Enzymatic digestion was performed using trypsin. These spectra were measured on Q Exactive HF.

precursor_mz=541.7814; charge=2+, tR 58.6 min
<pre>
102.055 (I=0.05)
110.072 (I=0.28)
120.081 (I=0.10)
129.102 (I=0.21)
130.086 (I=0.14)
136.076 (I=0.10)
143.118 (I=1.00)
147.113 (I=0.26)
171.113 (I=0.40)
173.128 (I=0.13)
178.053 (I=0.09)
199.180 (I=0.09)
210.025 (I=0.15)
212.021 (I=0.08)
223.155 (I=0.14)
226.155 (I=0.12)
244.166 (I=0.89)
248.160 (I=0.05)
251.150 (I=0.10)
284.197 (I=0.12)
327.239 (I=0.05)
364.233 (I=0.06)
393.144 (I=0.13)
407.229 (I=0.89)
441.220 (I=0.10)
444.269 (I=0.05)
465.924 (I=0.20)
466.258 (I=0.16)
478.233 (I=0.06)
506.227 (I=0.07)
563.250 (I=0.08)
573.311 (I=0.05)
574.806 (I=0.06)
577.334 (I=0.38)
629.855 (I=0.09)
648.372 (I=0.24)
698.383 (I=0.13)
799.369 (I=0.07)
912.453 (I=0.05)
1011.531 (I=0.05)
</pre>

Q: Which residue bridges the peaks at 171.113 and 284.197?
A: Delta = 113.084; match: leucine or isoleucine (L/I) (residue mass 113.084).

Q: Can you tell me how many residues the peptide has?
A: The peptide has 9 residues.

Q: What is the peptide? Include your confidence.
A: LGLDNYYPK
Match confidence: 99%
Close rivals: none

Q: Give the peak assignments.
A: y1 +K (147.113), y2 +P (244.166), y3 +Y (407.229), y6 +DNY (799.369), y7 +L (912.453), b2 +LG (171.113), b3 +L (284.197), y1-H2O (129.102), y1-NH3 (130.086), y2-H2O (226.155), a2 (143.118), int. DNY (393.144), int. LDNY (506.227), imm Y (136.076)

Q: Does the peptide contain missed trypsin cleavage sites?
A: The peptide contains none.